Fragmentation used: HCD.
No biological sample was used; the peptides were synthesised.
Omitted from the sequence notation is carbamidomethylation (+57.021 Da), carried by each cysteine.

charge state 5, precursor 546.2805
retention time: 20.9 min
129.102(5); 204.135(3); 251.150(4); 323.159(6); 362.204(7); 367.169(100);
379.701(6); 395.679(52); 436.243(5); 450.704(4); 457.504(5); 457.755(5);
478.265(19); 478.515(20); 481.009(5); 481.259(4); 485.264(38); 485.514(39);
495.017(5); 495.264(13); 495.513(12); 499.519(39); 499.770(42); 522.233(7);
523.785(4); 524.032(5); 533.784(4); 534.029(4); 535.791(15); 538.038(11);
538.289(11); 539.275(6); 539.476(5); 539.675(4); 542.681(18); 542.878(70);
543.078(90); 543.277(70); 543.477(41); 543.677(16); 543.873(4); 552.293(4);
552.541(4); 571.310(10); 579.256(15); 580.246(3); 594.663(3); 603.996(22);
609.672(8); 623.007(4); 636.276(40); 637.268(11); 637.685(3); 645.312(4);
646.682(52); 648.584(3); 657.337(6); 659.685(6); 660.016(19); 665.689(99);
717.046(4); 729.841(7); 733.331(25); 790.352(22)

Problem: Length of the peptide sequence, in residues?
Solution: The peptide has 26 residues.

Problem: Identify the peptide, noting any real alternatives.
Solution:
- HLQEHILQAAKPRDTAQGPGGCGTGK (high, 99%)

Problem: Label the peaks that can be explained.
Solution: y8^2 (367.169), b18^3 (665.689), precursor-NH3^5 iso1 (543.078), precursor-NH3^5 (542.878), precursor-NH3^5 iso2 (543.277), y9^2 (395.679), b17^3 (646.682), precursor-NH3^5 iso3 (543.477), y7 (636.276), y8 (733.331), b16^3 (603.996), y9 (790.352), precursor-H2O^5 (542.681), b9^2 (535.791), y6 (579.256), b10^2 (571.310), y15^2 (729.841), y4 (362.204), y5 (522.233), b5^2 (323.159), b6^2 (379.701), y20^3 (657.337), y1-H2O (129.102), b7^2 (436.243), b2 (251.150), y10-H2O^2 (450.704), b20^3 (717.046), b5 (645.312), y2 (204.135)

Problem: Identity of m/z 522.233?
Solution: m/z 522.233 is assigned as y5, that is, the last 5 residues (CGTGK), charge 1+.

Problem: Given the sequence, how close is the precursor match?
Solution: Referenced to the computed m/z of 546.2807, the error is -0.4 ppm.

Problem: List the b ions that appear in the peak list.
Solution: b2, b5, b6, b7, b9, b10, b16, b17, b18 and b20.